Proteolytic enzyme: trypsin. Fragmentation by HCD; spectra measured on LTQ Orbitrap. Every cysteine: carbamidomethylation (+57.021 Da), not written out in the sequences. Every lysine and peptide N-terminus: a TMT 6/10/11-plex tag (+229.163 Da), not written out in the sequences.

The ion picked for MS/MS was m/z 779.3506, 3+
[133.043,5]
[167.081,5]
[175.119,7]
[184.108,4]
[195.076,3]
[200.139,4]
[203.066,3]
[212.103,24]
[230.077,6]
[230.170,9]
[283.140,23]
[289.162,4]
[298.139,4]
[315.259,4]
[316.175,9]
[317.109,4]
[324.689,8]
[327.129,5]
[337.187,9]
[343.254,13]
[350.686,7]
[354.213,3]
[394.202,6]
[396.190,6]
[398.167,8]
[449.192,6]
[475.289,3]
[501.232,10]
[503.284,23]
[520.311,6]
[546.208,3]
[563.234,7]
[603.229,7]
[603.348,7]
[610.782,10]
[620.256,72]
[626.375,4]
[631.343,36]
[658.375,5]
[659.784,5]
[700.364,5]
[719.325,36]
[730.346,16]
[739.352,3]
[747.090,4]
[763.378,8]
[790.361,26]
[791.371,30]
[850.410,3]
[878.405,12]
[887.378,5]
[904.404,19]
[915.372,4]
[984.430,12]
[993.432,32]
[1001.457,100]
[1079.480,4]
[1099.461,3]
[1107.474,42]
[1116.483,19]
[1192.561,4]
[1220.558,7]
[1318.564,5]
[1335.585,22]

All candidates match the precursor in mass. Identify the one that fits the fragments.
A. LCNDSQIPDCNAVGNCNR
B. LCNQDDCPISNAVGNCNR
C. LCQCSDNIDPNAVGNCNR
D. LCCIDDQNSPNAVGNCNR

Final answer: C, LCQCSDNIDPNAVGNCNR.

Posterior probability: 0.99
Annotation:
ion	m/z
y9	1001.457
y5	620.256
b7	1107.474
y6	719.325
b3	631.343
b6	993.432
b4	791.371
y7	790.361
int PN	212.103
int PNA	283.140
b2	503.284
b9	1335.585
y10	1116.483
y8	904.404
b1	343.254
y9-NH3	984.430
b5	878.405
y9++	501.232
tag ion	230.170
a4	763.378
int DPNA	398.167
b8	1220.558
y1	175.119
y4	563.234
y5-NH3	603.229
a3	603.348
int DN	230.077
y3	449.192
Imm-C(cam)	133.043
y8-NH3	887.378
int DPN	327.129
b9-NH3	1318.564
a7	1079.480
int PN-CO	184.108
a8	1192.561
int SDN	317.109
a1	315.259
y2	289.162
a5	850.410
int SD	203.066
y10-NH3	1099.461
y4-NH3	546.208
a2	475.289